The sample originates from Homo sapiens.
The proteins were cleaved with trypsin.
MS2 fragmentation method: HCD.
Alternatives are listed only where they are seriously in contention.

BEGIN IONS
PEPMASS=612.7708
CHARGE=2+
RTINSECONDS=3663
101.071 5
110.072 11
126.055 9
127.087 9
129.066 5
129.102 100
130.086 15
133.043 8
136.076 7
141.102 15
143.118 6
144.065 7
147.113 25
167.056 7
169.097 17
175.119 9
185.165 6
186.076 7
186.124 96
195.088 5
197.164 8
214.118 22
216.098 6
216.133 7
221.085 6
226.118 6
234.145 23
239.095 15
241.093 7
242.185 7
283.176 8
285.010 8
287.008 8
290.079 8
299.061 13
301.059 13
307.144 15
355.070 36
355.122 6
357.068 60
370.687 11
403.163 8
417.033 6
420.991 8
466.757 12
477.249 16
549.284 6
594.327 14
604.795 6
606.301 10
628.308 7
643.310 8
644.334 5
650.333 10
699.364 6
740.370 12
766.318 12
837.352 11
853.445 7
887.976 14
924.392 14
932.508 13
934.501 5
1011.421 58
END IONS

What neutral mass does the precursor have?
1223.527 Da, the result of (m/z minus 1.00728) times 2.

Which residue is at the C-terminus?
Lysine, written K.

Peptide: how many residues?
The peptide is 11 residues long.

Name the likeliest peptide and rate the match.
NVSSAC[Carbamidomethyl]EGLC[Carbamidomethyl]K, 0.99

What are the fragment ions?
147.11: y_1 +K, 307.14: y_2 +C[Carbamidomethyl], 477.25: y_4 +GL, 766.32: y_6 +C[Carbamidomethyl]E, 837.35: y_7 +A, 924.39: y_8 +S, 1011.42: y_9 +S, 214.12: b_2 +NV, 129.10: y_1-H2O, 130.09: y_1-NH3, 186.12: a_2, 133.04: imm. C(cam)

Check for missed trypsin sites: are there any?
There are none.

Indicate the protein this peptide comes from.
Dynein axonemal heavy chain 3 (DNAH3, Q8TD57), residues 2876 to 2886.